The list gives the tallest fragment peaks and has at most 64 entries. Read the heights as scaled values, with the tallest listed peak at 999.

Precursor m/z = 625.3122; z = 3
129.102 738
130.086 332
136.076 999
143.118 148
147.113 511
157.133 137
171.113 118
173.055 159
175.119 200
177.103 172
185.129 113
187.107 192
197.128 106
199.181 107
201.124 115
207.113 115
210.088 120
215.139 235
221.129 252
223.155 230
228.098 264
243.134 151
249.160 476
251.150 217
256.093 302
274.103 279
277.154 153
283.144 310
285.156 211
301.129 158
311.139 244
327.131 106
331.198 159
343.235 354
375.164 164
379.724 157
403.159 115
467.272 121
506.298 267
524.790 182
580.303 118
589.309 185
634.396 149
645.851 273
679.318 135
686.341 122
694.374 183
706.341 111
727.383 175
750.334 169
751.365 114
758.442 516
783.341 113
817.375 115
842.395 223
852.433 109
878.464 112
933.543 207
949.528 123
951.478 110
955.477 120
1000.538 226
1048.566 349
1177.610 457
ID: DGTFYIEN(+0.98)GEIKYPVK (confidence 99%)
Formula: C87H128N18O28
Calculated monoisotopic mass: 1872.9145 Da
Intensity explained: 57%
Backbone bonds with an ion: 11 of 15
Measured neutral mass: 1872.915 Da
Residues the ladder does not order: D1-G2, G9-I11, P14-V15
Ion assignments:
129.102,y1-H2O
130.086,y1-NH3
136.076,imm. Y
147.113,y1
173.055,b2
197.128,int. PV
215.139,int. IE-CO
243.134,int. IE
249.160,int. YI-CO
256.093,b3-H2O
274.103,b3
277.154,int. YI
283.144,int. FY-CO
311.139,int. FY
343.235,y3
403.159,b4-H2O
467.272,y8++
506.298,y4
524.790,y9++
580.303,y10-H2O++
589.309,y10++
634.396,y5
645.851,y11++
727.383,y12++
933.543,y8
1048.566,y9
1177.610,y10

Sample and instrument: The specimen is from Maribacter sp. MAR_2009_72. The sample: strain: MAR_2009_72 (DSM 29384); material: cells; medium: HaHa_100V with 0.3 g/L casamino acids; treatment: galactose; dose: 2 g/L; time: harvest at OD600 0.25. Protease used: trypsin. Acquisition details: instrument Q Exactive HF, fragmentation HCD.